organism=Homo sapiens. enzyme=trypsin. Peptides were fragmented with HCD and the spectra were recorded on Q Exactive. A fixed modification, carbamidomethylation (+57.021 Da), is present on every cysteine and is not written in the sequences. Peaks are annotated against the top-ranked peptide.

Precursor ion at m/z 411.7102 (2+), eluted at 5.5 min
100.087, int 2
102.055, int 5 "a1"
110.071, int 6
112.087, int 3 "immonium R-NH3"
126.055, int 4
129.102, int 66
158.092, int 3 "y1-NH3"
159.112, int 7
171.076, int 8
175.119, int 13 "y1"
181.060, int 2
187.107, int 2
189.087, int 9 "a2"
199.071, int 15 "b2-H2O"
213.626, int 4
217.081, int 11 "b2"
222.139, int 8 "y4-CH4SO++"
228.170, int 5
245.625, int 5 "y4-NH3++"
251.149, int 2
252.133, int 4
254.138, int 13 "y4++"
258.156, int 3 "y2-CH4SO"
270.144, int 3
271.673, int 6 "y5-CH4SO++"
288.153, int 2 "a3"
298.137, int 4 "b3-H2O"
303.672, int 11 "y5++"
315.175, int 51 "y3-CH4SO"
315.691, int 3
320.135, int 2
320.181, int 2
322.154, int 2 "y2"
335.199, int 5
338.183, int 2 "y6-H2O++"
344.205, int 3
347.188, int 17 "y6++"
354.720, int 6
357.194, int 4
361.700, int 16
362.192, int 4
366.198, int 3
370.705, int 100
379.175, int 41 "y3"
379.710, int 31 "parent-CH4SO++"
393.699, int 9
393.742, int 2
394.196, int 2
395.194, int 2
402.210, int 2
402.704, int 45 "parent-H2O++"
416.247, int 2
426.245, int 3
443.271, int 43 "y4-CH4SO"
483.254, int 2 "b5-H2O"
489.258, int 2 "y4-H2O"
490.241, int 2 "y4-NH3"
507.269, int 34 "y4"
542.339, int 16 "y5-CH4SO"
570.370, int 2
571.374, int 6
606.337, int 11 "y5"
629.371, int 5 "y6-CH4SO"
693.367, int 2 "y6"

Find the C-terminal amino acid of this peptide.
That is arginine (R).

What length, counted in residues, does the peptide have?
Residue count: 7.

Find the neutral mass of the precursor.
Evaluating 2 × (m/z − 1.00728) gives 821.406 Da.

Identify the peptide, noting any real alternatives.
  ESVKGM(+15.99)R (confidence 0.99)

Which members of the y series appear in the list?
y1, y2, y3, y4, y5 and y6.

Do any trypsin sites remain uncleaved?
1, located after K4.

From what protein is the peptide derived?
Myosin-6 (MYH6, P13533), residues 1837 to 1843; the same sequence is also encoded elsewhere (other genes: 1).